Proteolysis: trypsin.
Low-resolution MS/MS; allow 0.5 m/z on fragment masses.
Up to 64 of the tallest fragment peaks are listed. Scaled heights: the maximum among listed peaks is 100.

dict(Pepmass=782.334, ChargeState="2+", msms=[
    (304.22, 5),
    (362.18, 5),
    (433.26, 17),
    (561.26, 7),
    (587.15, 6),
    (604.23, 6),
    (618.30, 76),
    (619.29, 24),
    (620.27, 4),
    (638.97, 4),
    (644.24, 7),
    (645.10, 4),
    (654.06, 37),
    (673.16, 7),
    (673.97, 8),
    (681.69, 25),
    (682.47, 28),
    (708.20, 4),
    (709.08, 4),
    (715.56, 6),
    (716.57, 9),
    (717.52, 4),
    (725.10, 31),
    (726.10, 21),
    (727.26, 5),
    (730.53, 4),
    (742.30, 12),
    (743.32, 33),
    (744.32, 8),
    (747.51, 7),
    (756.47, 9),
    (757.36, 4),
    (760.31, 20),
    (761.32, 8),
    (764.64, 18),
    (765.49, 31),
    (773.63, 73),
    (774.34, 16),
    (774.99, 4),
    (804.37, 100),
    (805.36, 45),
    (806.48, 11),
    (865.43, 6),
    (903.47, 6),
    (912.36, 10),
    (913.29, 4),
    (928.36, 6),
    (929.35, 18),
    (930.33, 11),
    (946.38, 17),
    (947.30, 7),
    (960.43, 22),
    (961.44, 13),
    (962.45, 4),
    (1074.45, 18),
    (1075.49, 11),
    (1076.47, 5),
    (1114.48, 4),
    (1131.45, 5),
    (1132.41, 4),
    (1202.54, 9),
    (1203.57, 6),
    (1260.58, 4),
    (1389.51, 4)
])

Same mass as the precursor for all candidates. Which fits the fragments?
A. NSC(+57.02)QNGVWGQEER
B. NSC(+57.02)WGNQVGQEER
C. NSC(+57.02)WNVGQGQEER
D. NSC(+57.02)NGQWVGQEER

The peptide is NSC(+57.02)QNGVWGQEER (A). Number of matched b and y ions: 18 for A, 13 for B, 13 for C and 14 for D.

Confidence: almost certain
Ions assigned: y2 (304.22), b3 (362.18), y3 (433.26), y4 (561.26), b5-17 (587.15), b5 (604.23), y5 (618.30), y5 iso1 (619.29), b6-17 (644.24), b6-17 iso1 (645.10), y11^2 (681.69), y12^2 (725.10), b7-18 (742.30), b7-17 (743.32), b7-17 iso1 (744.32), b7 (760.31), b7 iso1 (761.32), parent-18^2 (773.63), y6 (804.37), y6 iso1 (805.36), y7 (903.47), b8-18 (928.36), b8-17 (929.35), b8-17 iso1 (930.33), b8 (946.38), b8 iso1 (947.30), y8 (960.43), y8 iso1 (961.44), y9 (1074.45), y9 iso1 (1075.49), b10-17 (1114.48), b10 (1131.45), b10 iso1 (1132.41), y10 (1202.54), y10 iso1 (1203.57), b11 (1260.58), b12 (1389.51)